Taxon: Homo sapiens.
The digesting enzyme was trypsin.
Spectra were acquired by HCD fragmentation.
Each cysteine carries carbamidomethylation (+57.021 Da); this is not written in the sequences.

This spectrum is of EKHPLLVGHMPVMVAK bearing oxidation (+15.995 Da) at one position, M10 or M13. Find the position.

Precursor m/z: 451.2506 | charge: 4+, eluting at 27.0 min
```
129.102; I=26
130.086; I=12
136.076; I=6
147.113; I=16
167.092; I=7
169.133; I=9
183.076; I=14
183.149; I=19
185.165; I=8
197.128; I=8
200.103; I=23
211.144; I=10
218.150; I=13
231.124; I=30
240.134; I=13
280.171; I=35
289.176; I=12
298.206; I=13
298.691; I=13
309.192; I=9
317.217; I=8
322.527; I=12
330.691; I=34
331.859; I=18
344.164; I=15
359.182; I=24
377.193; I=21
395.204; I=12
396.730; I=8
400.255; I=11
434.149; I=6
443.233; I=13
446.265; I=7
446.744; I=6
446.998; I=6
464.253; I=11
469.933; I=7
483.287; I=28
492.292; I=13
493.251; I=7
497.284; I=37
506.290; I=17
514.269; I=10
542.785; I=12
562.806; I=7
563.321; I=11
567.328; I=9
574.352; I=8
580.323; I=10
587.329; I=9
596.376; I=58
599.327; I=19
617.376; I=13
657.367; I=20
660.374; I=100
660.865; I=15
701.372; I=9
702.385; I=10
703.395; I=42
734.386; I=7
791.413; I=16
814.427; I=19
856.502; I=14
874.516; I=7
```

A modification at M13 accounts for y6 2+ at 330.691, y5 at 563.321 and y6 at 660.374, whereas one at M10 does not. The position is M13, as in EKHPLLVGHMPVM[Oxidation]VAK.

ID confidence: 99%
Peak assignments: 129.102 (y1-H2O), 130.086 (y1-NH3), 147.113 (y1), 169.133 (internal PV-CO), 183.149 (internal PL-CO), 197.128 (internal PV), 211.144 (internal PL), 218.150 (y2), 240.134 (b2-H2O), 298.691 (y6-CH4SO 2+), 317.217 (y3), 330.691 (y6 2+), 344.164 (internal PVM[Oxidation]), 377.193 (b3-H2O), 395.204 (b3), 400.255 (y4-CH4SO), 443.233 (internal PVM[Oxidation]V), 446.744 (p-H2O 4+), 446.998 (p-NH3 4+), 464.253 (y4), 469.933 (y13 3+), 493.251 (y9 2+), 497.284 (b9-H2O 2+), 506.290 (b9 2+), 514.269 (internal PVM[Oxidation]VA), 542.785 (y10 2+), 562.806 (b10-H2O 2+), 563.321 (y5), 567.328 (y11-CH4SO 2+), 587.329 (b5-H2O), 596.376 (y6-CH4SO), 599.327 (y11 2+), 617.376 (internal PLLVGH), 660.374 (y6), 660.865 (b12-H2O 2+), 734.386 (b13-H2O 2+), 791.413 (y7), 856.502 (b8-H2O), 874.516 (b8)